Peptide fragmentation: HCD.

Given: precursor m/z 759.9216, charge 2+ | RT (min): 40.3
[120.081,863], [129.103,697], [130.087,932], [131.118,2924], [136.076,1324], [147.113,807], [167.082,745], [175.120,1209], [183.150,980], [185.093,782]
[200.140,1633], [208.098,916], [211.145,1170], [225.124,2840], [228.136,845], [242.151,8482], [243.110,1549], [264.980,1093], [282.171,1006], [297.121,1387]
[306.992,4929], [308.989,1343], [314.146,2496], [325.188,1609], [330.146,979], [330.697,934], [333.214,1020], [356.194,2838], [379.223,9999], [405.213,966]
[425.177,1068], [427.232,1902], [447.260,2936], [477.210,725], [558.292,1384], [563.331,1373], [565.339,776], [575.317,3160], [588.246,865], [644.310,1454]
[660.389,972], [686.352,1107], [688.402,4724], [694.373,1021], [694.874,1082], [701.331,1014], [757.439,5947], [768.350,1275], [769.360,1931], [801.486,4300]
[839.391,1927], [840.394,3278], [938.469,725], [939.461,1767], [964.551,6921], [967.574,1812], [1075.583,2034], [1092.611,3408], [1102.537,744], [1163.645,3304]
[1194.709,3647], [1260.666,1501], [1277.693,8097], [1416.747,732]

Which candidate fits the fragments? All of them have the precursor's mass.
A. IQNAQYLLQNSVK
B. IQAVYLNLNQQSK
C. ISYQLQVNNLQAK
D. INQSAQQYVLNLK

Choice A (IQNAQYLLQNSVK).

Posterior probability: 99%
Ions assigned:
147.113 → y1
333.214 → y3
447.260 → y4
575.317 → y5
688.402 → y6
801.486 → y7
964.551 → y8
1092.611 → y9
1163.645 → y10
1277.693 → y11
242.151 → b2
356.194 → b3
427.232 → b4
129.103 → y1-18
130.087 → y1-17
558.292 → y5-17
1075.583 → y9-17
1260.666 → y11-17
694.373 → y12-18^2+
225.124 → b2-17
701.331 → b6-17
243.110 → internal-QN
314.146 → internal-QNA
405.213 → internal-QYL
477.210 → internal-NAQY
136.076 → Y immonium
694.874 → y12-18^2+ 13C